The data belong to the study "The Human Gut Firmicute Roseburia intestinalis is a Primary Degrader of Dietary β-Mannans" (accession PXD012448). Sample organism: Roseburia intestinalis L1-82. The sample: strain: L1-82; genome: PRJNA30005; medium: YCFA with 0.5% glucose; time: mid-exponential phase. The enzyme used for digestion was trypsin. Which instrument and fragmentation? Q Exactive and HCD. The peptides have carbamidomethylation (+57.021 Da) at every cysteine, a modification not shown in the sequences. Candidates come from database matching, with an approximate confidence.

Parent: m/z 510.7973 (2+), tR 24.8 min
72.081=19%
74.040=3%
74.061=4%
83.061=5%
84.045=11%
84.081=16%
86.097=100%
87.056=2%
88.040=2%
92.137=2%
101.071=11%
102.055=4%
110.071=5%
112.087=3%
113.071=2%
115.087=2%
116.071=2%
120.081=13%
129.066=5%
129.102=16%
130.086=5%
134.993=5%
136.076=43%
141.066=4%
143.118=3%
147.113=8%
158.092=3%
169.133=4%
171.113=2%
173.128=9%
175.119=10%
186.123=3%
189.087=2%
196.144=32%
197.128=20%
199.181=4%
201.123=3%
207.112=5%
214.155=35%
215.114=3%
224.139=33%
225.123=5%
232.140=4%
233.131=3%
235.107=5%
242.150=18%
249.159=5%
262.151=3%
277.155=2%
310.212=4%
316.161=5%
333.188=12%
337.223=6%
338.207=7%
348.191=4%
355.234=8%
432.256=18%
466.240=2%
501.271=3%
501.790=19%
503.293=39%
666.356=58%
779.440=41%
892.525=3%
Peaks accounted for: 175.119 is y1 | 232.140 is y2 | 333.188 is y3 | 432.256 is y4 | 503.293 is y5 | 666.356 is y6 | 779.440 is y7 | 892.525 is y8 | 242.150 is b2 | 355.234 is b3 | 158.092 is y1-NH3 | 215.114 is y2-NH3 | 316.161 is y3-NH3 | 224.139 is b2-H2O | 225.123 is b2-NH3 | 337.223 is b3-H2O | 338.207 is b3-NH3 | 501.271 is b4-NH3 | 101.071 is a1 | 214.155 is a2 | 501.790 is precursor-H2O^2+ | 143.118 is int(AV-CO) | 171.113 is int(AV) | 173.128 is int(VT-CO) | 201.123 is int(VT) | 207.112 is int(YA-CO) | 235.107 is int(YA) | 249.159 is int(IY-CO) | 277.155 is int(IY) | 348.191 is int(IYA) | 72.081 is immonium V | 74.061 is immonium T | 84.045 is immonium Q-NH3 | 86.097 is immonium L/I | 112.087 is immonium R-NH3 | 136.076 is immonium Y
ID: QLIYAVTGR
Probability: 0.99
Could also be: none in contention
Mods: none
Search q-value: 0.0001
Source protein: Ion-translocating oxidoreductase complex subunit C (rnfC, C7GDH5)
Residues whose order the peaks leave open: none